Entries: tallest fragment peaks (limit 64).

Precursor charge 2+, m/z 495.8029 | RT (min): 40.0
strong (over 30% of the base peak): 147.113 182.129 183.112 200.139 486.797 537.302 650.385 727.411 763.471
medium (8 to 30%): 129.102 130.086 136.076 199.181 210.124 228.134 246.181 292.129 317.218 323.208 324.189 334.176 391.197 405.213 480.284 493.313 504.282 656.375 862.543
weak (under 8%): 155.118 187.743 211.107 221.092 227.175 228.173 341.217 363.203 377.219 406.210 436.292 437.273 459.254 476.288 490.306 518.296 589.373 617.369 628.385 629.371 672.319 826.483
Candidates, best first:
1) QVLLGYAVK (confidence 99%)
Modified residues: none
Precursor error: +0.3 ppm
Explained intensity: 83%
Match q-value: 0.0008
Organism: Legionella pneumophila
Observed mass: 989.591 Da
Annotated peaks:
| m/z | ion |
|---|---|
| 537.302 | y5 |
| 763.471 | y7 |
| 200.139 | a2 |
| 650.385 | y6 |
| 486.797 | p-H2O++ |
| 147.113 | y1 |
| 727.411 | b7-H2O |
| 210.124 | b2-H2O |
| 228.134 | b2 |
| 292.129 | GYA internal |
| 130.086 | y1-NH3 |
| 246.181 | y2 |
| 656.375 | b6-H2O |
| 317.218 | y3 |
| 129.102 | y1-H2O |
| 405.213 | LGYA internal |
| 324.189 | b3-NH3 |
| 323.208 | b3-H2O |
| 199.181 | LL-CO internal |
| 334.176 | LGY internal |
| 493.313 | b5-H2O |
| 391.197 | GYAV internal |
| 136.076 | immonium Y |
| 480.284 | y4 |
| 862.543 | y8 |
| 341.217 | b3 |
| 211.107 | b2-NH3 |
| 826.483 | b8-H2O |
| 227.175 | LL internal |
| 436.292 | b4-H2O |
| 221.092 | GY internal |
| 228.173 | y2-H2O |
| 437.273 | b4-NH3 |

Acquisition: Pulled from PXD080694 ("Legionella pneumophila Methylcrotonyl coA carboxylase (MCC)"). The study's record names Legionella pneumophila subsp. pneumophila and Legionella pneumophila subsp. pneumophila str. Philadelphia 1. Sample details: strain: Philadelphia 1 (ATCC 33152); extract: StrepXT affinity purification, SDS-PAGE gel band. Digestion enzyme: trypsin. For these measurements the instrument was Orbitrap Exploris 240.